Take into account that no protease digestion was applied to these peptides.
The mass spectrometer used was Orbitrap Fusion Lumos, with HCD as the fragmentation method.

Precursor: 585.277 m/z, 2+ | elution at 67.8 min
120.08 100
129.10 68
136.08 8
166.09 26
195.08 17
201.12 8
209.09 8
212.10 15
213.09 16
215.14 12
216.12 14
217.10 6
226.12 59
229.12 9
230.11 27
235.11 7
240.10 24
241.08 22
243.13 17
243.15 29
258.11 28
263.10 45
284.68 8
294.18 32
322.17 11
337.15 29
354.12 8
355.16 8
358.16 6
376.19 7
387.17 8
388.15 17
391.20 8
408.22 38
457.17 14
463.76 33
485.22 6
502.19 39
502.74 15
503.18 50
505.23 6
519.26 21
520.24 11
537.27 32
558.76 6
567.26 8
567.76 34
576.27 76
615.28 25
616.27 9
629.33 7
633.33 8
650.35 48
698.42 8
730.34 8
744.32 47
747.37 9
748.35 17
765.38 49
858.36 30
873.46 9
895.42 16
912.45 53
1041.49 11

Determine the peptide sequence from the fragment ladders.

The neutral mass is 1168.539 Da for the 2+ precursor at m/z 585.277.

Stepping through the y ions from the C-terminus, beginning from water plus a proton (19.018):
y1 166.09: +147.07 = F
y2 294.18: +128.09 = K
y3 408.22: +114.04 = N
y4 537.27: +129.05 = E
y5 650.35: +113.08 = L/I
y6 765.38: +115.03 = D
y7 912.45: +147.07 = F
y8 1041.49: +129.04 = E
From the last y ion to the intact peptide (MH+): 128.06 = Q

The match is the peptide QEFDLENKF. Its calculated mass is 1168.540 Da. Note that the steps do not separate L from I.

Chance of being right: 99%
Labelled peaks:
120.08: Imm-F
166.09: y1
201.12: DL-CO internal
215.14: LE-CO internal
229.12: DL internal
230.11: a2
235.11: FD-CO internal
240.10: b2-H2O
241.08: b2-NH3
243.13: LE internal
243.15: NK internal
258.11: b2
263.10: FD internal
294.18: y2
358.16: DLE internal
376.19: FDL internal
387.17: b3-H2O
388.15: b3-NH3
391.20: y3-NH3
408.22: y3
502.19: b4-H2O
502.74: b8++
503.18: b4-NH3
505.23: EFDL internal
519.26: y4-H2O
520.24: y4-NH3
537.27: y4
576.27: precursor-H2O++
615.28: b5-H2O
616.27: b5-NH3
633.33: y5-NH3
650.35: y5
744.32: b6-H2O
747.37: y6-H2O
748.35: y6-NH3
765.38: y6
858.36: b7-H2O
895.42: y7-NH3
912.45: y7
1041.49: y8